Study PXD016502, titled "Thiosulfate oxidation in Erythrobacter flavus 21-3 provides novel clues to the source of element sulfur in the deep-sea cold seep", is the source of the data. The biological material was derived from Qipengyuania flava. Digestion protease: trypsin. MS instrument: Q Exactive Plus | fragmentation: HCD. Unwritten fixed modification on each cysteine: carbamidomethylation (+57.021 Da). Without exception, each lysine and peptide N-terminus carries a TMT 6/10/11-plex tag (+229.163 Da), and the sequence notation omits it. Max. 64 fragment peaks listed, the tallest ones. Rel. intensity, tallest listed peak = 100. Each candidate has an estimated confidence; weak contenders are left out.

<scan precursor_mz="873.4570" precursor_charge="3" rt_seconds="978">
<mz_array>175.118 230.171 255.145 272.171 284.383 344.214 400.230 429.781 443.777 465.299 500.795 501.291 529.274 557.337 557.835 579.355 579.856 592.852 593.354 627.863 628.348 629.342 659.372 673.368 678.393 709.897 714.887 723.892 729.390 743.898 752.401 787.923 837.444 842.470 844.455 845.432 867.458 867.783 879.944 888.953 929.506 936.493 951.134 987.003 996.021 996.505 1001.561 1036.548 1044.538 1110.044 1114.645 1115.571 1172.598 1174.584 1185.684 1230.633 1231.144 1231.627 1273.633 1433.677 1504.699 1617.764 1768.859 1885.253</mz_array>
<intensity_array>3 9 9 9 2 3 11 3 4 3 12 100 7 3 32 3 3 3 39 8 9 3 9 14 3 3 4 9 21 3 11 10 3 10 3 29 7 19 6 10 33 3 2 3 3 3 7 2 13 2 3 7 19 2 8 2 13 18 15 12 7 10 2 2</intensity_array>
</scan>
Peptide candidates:
1. NKGQDLACTGADSITVEQPR | 99%
Modified residues: only the fixed ones | Elemental formula: C103[13C]8H186N30[15N]2O38S | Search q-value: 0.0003 | Precursor neutral mass: 2617.349 Da | Residues the ladder does not order: K2-Q4
Peak annotations: 175.118: y1, 272.171: y2, 400.230: y3, 529.274: y4, 628.348: y5, 729.390: y6, 842.470: y7, 929.506: y8, 1044.538: y9, 1115.571: y10, 1172.598: y11, 1273.633: y12, 1433.677: y13, 1504.699: y14, 1617.764: y15, 344.214: b1, 443.777: b4++, 1001.561: b5, 501.291: b5++, 1114.645: b6, 557.835: b6++, 1185.684: b7, 593.354: b7++, 673.368: b8++, 723.892: b9++, 752.401: b10++, 787.923: b11++, 845.432: b12++, 888.953: b13++, 996.021: b15++, 255.145: y2-NH3, 714.887: b9-H2O++, 743.898: b10-NH3++, 879.944: b13-H2O++, 936.493: b14-H2O++, 987.003: b15-H2O++, 1036.548: b16-H2O++, 867.458: parent-H2O+++, 867.783: parent-NH3+++, 230.171: whole tag